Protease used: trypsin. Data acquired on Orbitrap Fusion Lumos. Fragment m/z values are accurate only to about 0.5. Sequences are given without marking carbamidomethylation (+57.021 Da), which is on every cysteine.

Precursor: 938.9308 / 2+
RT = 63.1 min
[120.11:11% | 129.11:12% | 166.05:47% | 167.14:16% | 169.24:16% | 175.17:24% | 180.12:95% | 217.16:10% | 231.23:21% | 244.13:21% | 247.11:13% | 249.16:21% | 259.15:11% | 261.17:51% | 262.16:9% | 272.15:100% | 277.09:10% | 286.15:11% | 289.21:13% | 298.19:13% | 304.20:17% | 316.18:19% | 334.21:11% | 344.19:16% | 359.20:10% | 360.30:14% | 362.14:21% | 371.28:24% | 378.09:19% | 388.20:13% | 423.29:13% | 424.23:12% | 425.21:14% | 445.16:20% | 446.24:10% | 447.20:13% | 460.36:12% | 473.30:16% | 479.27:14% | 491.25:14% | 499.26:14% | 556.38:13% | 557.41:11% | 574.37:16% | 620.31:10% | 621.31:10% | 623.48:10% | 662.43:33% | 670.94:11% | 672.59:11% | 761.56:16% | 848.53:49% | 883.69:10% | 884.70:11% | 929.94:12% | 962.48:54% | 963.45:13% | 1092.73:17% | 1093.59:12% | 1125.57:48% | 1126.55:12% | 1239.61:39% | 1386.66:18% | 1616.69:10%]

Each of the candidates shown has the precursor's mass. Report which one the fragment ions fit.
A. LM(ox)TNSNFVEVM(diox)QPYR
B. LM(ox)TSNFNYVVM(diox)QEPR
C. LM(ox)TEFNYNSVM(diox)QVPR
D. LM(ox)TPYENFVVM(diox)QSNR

C

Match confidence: fairly high
Explained peaks:
ion	m/z
y1	175.17
y2	272.15
y3	371.28
y4	499.26
y5	662.43
y6	761.56
y7	848.53
y7^2+	425.21
y8	962.48
y9	1125.57
y10	1239.61
y11	1386.66
y13	1616.69
b2	261.17
b3	362.14
b4	491.25
b3-18	344.19
b4-18	473.30
b5-18	620.31
a3	334.21
precursor-18^2+	929.94
imm(F)	120.11
y8 M+1	963.45
y9 M+1	1126.55